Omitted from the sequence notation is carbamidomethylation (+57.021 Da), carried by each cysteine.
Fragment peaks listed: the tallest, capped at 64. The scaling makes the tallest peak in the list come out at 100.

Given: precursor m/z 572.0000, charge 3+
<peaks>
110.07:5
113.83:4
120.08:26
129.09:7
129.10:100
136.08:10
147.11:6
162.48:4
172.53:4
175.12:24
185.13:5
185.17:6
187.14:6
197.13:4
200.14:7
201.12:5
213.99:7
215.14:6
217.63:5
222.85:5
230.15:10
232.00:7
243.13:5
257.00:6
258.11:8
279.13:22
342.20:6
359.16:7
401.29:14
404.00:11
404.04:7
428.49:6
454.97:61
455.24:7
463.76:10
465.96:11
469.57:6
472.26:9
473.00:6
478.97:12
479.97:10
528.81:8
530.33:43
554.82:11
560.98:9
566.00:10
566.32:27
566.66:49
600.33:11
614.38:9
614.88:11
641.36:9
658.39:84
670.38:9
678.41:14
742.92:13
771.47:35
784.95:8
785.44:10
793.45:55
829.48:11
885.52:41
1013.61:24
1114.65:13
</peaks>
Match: KTEQITKNIQELLR
Conf.: 0.99
Error: -0.2 ppm
Intensity explained: 58%
Cleavages seen: 12 of 13
Measured neutral mass: 1712.978 Da
Interpreted peaks:
175.12 → y1 +R
401.29 → y3 +LL
530.33 → y4 +E
658.39 → y5 +Q
771.47 → y6 +I
885.52 → y7 +N
1013.61 → y8 +K
1114.65 → y9 +T
614.38 → y10^2 +I
678.41 → y11^2 +Q
742.92 → y12^2 +E
793.45 → y13^2 +T
230.15 → b2 +KT
600.33 → b5 +EQI
829.48 → b7 +TK
472.26 → b8^2 +N
528.81 → b9^2 +I
641.36 → y5-17
784.95 → y13-17^2
463.76 → b8-17^2
566.00 → precursor-18^3
566.32 → precursor-17^3
187.14 → IT-28 internal
197.13 → IT-18 internal
215.14 → IT internal
243.13 → EL internal
258.11 → EQ internal
359.16 → TEQ internal
566.66 → precursor-17^3+i
785.44 → y13-17^2+i

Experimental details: The sample material stems from Homo sapiens. The digest was prepared with trypsin. Peptides were fragmented with HCD.